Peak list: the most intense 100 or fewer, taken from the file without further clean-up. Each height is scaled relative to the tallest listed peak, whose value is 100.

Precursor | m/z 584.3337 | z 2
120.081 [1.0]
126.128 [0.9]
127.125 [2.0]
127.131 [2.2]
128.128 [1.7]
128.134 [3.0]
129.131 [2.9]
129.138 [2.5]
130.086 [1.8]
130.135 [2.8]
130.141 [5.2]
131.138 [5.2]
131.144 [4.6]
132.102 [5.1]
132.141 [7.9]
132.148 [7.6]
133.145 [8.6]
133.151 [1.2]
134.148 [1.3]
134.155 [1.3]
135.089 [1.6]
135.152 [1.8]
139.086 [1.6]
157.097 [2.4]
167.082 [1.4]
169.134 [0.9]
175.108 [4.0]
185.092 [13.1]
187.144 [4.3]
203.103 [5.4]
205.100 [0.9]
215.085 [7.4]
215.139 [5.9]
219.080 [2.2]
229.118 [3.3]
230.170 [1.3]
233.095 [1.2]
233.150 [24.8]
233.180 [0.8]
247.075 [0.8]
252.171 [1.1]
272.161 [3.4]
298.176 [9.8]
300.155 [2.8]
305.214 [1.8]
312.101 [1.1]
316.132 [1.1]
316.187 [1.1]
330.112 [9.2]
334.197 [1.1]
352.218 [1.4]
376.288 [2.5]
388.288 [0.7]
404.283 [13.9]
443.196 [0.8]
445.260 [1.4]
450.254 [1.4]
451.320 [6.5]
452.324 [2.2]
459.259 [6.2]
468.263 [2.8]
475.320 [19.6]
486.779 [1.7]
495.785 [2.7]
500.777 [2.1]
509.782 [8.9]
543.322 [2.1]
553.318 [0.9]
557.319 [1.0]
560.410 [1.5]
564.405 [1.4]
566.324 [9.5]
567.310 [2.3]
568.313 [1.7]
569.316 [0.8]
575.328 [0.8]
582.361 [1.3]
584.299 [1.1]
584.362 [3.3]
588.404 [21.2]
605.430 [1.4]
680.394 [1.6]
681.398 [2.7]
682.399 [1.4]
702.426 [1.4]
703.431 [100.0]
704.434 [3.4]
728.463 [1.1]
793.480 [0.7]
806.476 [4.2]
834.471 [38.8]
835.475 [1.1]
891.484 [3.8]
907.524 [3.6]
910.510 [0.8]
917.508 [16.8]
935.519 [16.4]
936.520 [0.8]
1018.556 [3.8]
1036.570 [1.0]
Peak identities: y2+ (233.150), y3+ (334.197), b1+ (404.283), b2+ (475.320), b3+ (588.404), b4+ (703.431), b5+ (834.471), b6+ (935.519), b7+ (1036.570), y2-H2O+ (215.139), y3-H2O+ (316.187), b6-H2O+ (917.508), b7-H2O+ (1018.556), a1+ (376.288), a3+ (560.410), a5+ (806.476), a6+ (907.524), parent-H2O++ (575.328), TT-CO internal (175.108), TT-H2O internal (185.092), TT internal (203.103), MT-CO internal (205.100), MT-H2O internal (215.085), DM-CO internal (219.080), LD internal (229.118), MT internal (233.095), DM internal (247.075), ALD internal (300.155), cleaved tag (305.214), tag reporter (126.128), tag reporter (127.125), tag reporter (127.131), tag reporter (128.128), tag reporter (128.134), tag reporter (129.131), tag reporter (129.138), tag reporter (130.135), tag reporter (130.141), tag reporter (131.138), tag reporter (131.144), tag reporter (132.141), tag reporter (132.148), tag reporter (133.145), tag reporter (133.151), tag reporter (134.148), tag reporter (134.155), tag reporter (135.152), b4+ isotope (704.434), b5+ isotope (835.475), b6+ isotope (936.520)
First choice: [TMTpro]-VALDMTTL (prob. 99%)
Formula: C45[13C]7H91N9[15N]2O16S | Matched intensity: 75% | From protein: 26S proteasome regulatory subunit 10B (Psmc6, P62334) | Protein positions: 98-105 | Protein's organism: Mus musculus | Cleavage: one end was not made by the enzyme | Order not fixed by the main ion series: none

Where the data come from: Species: Mus musculus. The digesting enzyme was trypsin. The experiment used HCD for fragmentation.